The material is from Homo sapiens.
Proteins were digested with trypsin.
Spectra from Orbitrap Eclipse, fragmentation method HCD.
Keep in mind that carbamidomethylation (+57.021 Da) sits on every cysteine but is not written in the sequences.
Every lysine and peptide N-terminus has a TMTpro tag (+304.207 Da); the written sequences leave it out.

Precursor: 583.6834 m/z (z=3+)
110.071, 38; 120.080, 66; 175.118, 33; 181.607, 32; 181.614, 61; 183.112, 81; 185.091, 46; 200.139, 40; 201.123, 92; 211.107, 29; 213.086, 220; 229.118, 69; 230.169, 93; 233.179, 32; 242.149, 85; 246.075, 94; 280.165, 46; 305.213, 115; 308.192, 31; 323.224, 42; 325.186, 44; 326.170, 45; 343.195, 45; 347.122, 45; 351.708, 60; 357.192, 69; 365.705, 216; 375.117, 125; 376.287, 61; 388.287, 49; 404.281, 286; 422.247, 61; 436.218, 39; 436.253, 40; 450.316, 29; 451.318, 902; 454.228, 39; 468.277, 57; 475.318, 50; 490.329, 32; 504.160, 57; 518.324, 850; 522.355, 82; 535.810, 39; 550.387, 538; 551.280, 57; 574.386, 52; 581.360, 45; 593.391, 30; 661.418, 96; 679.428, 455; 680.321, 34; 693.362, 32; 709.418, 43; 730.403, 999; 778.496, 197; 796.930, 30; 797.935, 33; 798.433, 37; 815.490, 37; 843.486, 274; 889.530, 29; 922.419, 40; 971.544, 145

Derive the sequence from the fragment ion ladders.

With m/z 583.6834 and charge 3+, the precursor has a neutral mass of 1748.028 Da.

From a start of water plus a proton (19.018), the y ions read from the C-terminal end:
y1 451.318: +432.300 = K(+304.21)
y2 550.387: +99.069 = V
y3 679.428: +129.041 = E
y4 778.496: +99.068 = V
From the final y ion to the whole peptide (MH+): 970.54 = a stretch of undetermined residues

Stepping through the b ions from the N-terminus, beginning from a proton (1.007):
b1 404.281: +403.274 = V with the terminal +304.21
b2 518.324: +114.043 = N
b4 730.403: +212.079 = a gap that could be D + P
b5 843.486: +113.083 = L/I
b6 971.544: +128.058 = Q

Reading, N- to C-terminus: VN[212.079]LQVEVK (unresolved stretches are given as masses). Read L as L or I.

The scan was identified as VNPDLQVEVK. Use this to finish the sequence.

The gap of 212.079 is PD, calculated 212.080.
The peptide's calculated mass is 1748.033 Da.

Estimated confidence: 99%
Labelled peaks: 185.091 [internal PD-CO], 201.123 [internal DL-CO], 213.086 [internal PD], 229.118 [internal DL], 242.149 [internal LQ], 305.213 [tag ion], 326.170 [internal PDL], 376.287 [a1], 404.281 [b1], 451.318 [y1], 454.228 [internal PDLQ], 490.329 [a2], 518.324 [b2], 550.387 [y2], 661.418 [y3-H2O], 679.428 [y3], 730.403 [b4], 778.496 [y4], 815.490 [a5], 843.486 [b5], 889.530 [y5-NH3], 971.544 [b6]